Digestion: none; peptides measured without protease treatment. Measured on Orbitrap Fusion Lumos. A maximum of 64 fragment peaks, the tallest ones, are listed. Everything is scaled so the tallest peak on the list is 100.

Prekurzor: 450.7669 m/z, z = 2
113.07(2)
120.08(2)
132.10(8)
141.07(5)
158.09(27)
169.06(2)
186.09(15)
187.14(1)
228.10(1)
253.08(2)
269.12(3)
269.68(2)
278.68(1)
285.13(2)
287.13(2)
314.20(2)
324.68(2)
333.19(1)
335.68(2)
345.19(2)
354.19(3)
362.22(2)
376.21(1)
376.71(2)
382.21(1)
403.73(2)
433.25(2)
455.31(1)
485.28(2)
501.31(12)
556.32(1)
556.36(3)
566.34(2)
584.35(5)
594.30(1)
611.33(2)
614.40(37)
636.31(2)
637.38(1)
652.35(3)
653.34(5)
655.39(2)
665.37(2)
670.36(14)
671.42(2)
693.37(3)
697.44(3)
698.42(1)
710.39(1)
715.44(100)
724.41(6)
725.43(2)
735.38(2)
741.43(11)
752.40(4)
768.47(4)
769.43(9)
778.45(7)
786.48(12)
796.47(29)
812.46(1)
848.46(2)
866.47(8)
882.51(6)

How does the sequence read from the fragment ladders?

Precursor neutral mass is 899.519 Da (m/z 450.7669, charge state 2+).

y-ion series, C-terminus onward, starting at 19.018 (water plus a proton):
y1 132.10: +113.08 = L/I
y(n) 501.31: +369.21 = residues left unassigned
y(n) 614.40: +113.09 = L/I
y(n) 715.44: +101.04 = T
y(n) 786.48: +71.04 = A
Step from the last y ion to MH+: 114.05 = N

b series, read from the N-terminus, beginning at a proton (1.007):
b2 186.09: +185.08 = a gap, perhaps A + N, or G + Q
b3 287.13: +101.04 = T
b5 556.32: +269.19 = a gap, perhaps L/I + R
b6 670.36: +114.04 = N
b7 769.43: +99.07 = V
Last b -> MH+ - H2O (whole peptide): 113.09 = L/I

Between the cleavages of b 556.32 and y 501.31, by the precursor mass: 156.10 = R

Match = NATIRNVL, mass (calc.) = 899.519 Da. Telling L from I takes more than these masses.

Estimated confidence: almost certain
Ions assigned: 132.10 is y1, 501.31 is y4, 614.40 is y5, 715.44 is y6, 786.48 is y7, 186.09 is b2, 287.13 is b3, 556.32 is b5, 670.36 is b6, 335.68 is b6++, 769.43 is b7, 697.44 is y6-H2O, 698.42 is y6-NH3, 768.47 is y7-H2O, 169.06 is b2-NH3, 269.12 is b3-H2O, 382.21 is b4-H2O, 652.35 is b6-H2O, 653.34 is b6-NH3, 752.40 is b7-NH3, 376.21 is b7-H2O++, 376.71 is b7-NH3++, 158.09 is a2, 741.43 is a7, 485.28 is internal TIRN